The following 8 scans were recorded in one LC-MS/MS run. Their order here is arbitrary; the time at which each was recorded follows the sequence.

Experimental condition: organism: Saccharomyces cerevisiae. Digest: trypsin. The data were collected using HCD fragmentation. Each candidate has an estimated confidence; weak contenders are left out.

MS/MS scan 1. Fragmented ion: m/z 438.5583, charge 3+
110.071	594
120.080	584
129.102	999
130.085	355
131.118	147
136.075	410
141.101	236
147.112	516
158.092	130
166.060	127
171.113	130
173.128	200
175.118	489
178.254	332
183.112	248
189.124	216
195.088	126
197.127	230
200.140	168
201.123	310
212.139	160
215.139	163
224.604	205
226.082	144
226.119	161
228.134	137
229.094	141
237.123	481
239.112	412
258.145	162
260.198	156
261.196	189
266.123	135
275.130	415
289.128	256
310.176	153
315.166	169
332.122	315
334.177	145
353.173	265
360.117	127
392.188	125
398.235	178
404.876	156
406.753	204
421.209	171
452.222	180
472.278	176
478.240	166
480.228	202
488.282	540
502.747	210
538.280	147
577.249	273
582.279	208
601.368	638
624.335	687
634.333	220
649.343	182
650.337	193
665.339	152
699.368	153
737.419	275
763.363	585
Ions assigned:
ion	m/z
Imm-H	110.071
y(1)-H2O	129.102
y(1)-NH3	130.085
Imm-Y	136.075
y(1)	147.112
b(2)	239.112
b(5)++	289.128
y(2)	310.176
int. SLN	315.166
y(10)+++	404.876
int. NSHL	452.222
b(9)++	502.747
y(9)++	538.280
b(5)	577.249
y(5)	624.335
y(6)	737.419
Best hit: THNSHLSLNYK
ID confidence: 99%
Recorded at 54.2 min

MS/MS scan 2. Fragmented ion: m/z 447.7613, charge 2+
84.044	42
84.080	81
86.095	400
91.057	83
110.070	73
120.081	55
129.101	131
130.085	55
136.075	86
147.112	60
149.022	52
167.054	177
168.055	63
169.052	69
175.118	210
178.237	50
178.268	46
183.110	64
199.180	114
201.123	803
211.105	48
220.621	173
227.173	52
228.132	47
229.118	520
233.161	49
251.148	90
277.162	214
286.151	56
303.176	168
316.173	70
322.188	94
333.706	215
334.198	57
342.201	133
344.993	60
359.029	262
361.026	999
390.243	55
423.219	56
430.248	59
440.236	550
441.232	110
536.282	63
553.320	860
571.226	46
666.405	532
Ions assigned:
ion	m/z
Imm-Q-NH3	84.044
Imm-L/I	86.095
Imm-H	110.070
y(1)	175.118
int. LI-CO	199.180
a(2)	201.123
b(2)-H2O	211.105
int. LI	227.173
b(2)	229.118
int. LH	251.148
y(4)++	277.162
y(2)-NH3	286.151
y(2)	303.176
y(5)++	333.706
b(3)	342.201
y(6)++	390.243
y(3)	440.236
y(4)	553.320
y(5)	666.405
Best hit: DLILHQR
ID confidence: 99%
Recorded at 60.5 min

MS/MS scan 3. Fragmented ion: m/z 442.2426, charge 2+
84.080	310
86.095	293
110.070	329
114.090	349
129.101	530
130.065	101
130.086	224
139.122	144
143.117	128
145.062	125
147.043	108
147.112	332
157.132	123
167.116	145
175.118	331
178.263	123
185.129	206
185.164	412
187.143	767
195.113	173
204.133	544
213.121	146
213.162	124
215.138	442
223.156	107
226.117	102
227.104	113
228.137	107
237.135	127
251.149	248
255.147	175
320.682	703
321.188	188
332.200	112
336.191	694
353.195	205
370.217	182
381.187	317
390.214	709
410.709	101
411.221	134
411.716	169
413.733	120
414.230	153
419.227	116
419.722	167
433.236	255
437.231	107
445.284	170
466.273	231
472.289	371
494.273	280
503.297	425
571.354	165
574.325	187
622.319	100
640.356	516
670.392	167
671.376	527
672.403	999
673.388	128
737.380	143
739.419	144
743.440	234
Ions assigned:
ion	m/z
Imm-K-NH3	84.080
Imm-L/I	86.095
Imm-H	110.070
y(1)-H2O	129.101
y(1)-NH3	130.086
b(2)	145.062
y(1)	147.112
y(2)	204.133
b(3)-H2O	226.117
y(5)++	320.682
a(4)	353.195
y(6)++	370.217
b(4)	381.187
y(3)	390.214
y(7)++	413.733
p-H2O++	433.236
int. HLW	437.231
b(5)	494.273
y(4)	503.297
y(5)	640.356
b(7)	737.380
y(6)	739.419
Best hit: GSVHLWGK
ID confidence: 99%
Recorded at 67.5 min

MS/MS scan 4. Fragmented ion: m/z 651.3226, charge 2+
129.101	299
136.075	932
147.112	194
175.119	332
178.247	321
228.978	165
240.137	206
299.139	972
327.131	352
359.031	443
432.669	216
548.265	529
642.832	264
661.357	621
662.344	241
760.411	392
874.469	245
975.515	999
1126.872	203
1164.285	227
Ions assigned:
ion	m/z
y(1)-H2O	129.101
Imm-Y	136.075
y(1)	147.112
a(2)	299.139
b(2)	327.131
y(5)	548.265
y(6)	661.357
y(7)	760.411
y(8)	874.469
y(9)	975.515
Best hit: YYTNVLSNAEK
ID confidence: 99%
Recorded at 73.0 min

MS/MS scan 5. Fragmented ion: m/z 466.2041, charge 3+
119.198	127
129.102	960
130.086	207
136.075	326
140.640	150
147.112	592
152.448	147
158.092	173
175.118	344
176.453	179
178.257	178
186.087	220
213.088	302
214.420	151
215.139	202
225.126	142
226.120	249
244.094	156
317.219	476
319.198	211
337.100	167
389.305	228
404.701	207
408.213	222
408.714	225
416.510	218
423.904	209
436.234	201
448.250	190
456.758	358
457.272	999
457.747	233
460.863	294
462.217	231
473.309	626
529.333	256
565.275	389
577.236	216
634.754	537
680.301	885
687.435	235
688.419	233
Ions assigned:
ion	m/z
y(1)-NH3	158.092
y(1)	175.118
b(2)-H2O	226.120
y(6)++	404.701
y(3)	436.234
y(7)++	462.217
y(4)	565.275
y(9)++	577.236
y(10)++	634.754
y(5)	680.301
Best hit: KDDDDKDENFR
ID confidence: 99%
Recorded at 40.8 min

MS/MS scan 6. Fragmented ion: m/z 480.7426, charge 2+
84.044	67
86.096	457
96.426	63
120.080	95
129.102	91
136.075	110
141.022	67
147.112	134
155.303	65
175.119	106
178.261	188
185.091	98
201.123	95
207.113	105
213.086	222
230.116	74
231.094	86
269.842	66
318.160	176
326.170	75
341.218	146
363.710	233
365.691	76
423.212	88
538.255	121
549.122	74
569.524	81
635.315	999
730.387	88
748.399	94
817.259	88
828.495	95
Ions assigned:
ion	m/z
Imm-E-H2O	84.044
Imm-L/I	86.096
Imm-F	120.080
y(1)	175.119
a(2)	185.091
b(2)	213.086
y(5)++	318.160
b(3)	326.170
y(4)	538.255
y(5)	635.315
y(6)-H2O	730.387
y(6)	748.399
Best hit: DPIPFSER
ID confidence: 95%
Recorded at 74.5 min

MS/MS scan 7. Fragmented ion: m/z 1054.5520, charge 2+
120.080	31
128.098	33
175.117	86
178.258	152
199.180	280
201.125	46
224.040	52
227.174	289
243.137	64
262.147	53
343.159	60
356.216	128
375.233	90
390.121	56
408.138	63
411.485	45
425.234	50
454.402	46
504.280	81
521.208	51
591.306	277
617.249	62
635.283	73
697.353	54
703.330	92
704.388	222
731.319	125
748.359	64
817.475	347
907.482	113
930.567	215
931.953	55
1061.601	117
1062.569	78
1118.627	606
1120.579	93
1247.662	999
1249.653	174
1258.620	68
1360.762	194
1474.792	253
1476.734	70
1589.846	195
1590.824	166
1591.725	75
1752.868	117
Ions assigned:
ion	m/z
y(1)	175.117
a(2)	199.180
int. LS	201.125
b(2)	227.174
y(2)	262.147
int. DNI	343.159
b(3)	356.216
y(3)	375.233
int. EYD	408.138
y(4)	504.280
y(5)	591.306
y(6)	704.388
b(6)-NH3	731.319
b(6)	748.359
y(7)	817.475
y(8)	930.567
y(9)	1061.601
y(10)	1118.627
y(11)	1247.662
y(12)	1360.762
y(13)	1474.792
y(14)	1589.846
y(15)	1752.868
Best hit: LLEYDNIEGMILLSELSR
ID confidence: 99%
Recorded at 110.4 min

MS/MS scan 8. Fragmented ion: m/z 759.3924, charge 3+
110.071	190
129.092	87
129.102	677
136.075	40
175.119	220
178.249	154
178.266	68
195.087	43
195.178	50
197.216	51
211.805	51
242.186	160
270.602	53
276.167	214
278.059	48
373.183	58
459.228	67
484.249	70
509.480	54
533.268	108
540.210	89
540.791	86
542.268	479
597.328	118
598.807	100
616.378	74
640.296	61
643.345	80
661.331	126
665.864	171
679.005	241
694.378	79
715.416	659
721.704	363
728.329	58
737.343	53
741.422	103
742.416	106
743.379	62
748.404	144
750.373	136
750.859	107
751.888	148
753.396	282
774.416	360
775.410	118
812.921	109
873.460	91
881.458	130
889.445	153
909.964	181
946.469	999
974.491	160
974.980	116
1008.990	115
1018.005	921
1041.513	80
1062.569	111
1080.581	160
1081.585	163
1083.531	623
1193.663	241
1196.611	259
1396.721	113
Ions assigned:
ion	m/z
Imm-H	110.071
y(1)	175.119
int. GH	195.087
b(2)	242.186
b(9)++	484.249
y(4)	533.268
b(10)++	540.791
y(9)++	542.268
b(11)++	597.328
y(10)++	598.807
y(5)	661.331
b(12)++	665.864
y(18)+++	679.005
b(13)++	694.378
y(19)+++	721.704
b(14)-NH3++	743.379
y(13)++	748.404
b(14)++	751.888
p-H2O+++	753.396
y(6)	774.416
y(14)++	812.921
y(15)++	881.458
y(7)	889.445
y(16)++	909.964
y(8)	946.469
y(17)++	974.491
y(18)-H2O++	1008.990
y(18)++	1018.005
b(10)-H2O	1062.569
b(10)	1080.581
b(10) iso1	1081.585
y(9)	1083.531
b(11)	1193.663
y(10)	1196.611
y(12)	1396.721
Best hit: LKSEGHEVSILHGDLQTQER
ID confidence: 99%
Recorded at 65.7 min